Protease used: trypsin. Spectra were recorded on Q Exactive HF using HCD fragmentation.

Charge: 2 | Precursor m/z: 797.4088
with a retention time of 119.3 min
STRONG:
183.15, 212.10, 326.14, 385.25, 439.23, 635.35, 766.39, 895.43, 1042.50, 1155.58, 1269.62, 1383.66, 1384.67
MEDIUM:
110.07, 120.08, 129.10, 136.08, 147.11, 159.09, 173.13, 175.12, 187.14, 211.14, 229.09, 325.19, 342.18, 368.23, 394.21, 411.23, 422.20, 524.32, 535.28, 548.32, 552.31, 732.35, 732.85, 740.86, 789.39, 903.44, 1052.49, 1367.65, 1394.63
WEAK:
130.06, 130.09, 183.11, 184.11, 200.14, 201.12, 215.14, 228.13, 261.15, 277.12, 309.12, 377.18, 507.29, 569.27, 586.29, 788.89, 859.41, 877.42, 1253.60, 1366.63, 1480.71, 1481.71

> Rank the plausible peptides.
LPNNLFEMSYPLR
Match confidence: near certain, 99%

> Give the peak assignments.
175.12 = y1, 385.25 = y3, 548.32 = y4, 635.35 = y5, 766.39 = y6, 895.43 = y7, 1042.50 = y8, 1155.58 = y9, 1269.62 = y10, 1383.66 = y11, 1480.71 = y12, 740.86 = y12(2+), 211.14 = b2, 325.19 = b3, 439.23 = b4, 552.31 = b5, 368.23 = y3-NH3, 877.42 = y7-H2O, 1366.63 = y11-NH3, 732.35 = y12-NH3(2+), 422.20 = b4-NH3, 535.28 = b5-NH3, 183.15 = a2, 411.23 = a4, 524.32 = a5, 788.89 = p-NH3(2+), 184.11 = PN-CO internal, 200.14 = NL-CO internal, 212.10 = PN internal, 228.13 = NL internal, 229.09 = NN internal, 277.12 = FE internal, 326.14 = PNN internal, 342.18 = NNL internal, 586.29 = PNNLF internal, 120.08 = immonium F, 136.08 = immonium Y, 732.85 = y12-NH3(2+) M+1, 789.39 = p-NH3(2+) M+1, 1384.67 = y11 M+1, 1481.71 = y12 M+1

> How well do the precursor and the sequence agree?
Theoretical m/z 797.4083; mass error +0.6 ppm.

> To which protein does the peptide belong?
Protein RETICULATA-RELATED 1, chloroplastic (AN1_LOCUS23219, A0A654G4D5, Arabidopsis thaliana), residues 320 to 332; it is shared, with other genes numbering 5.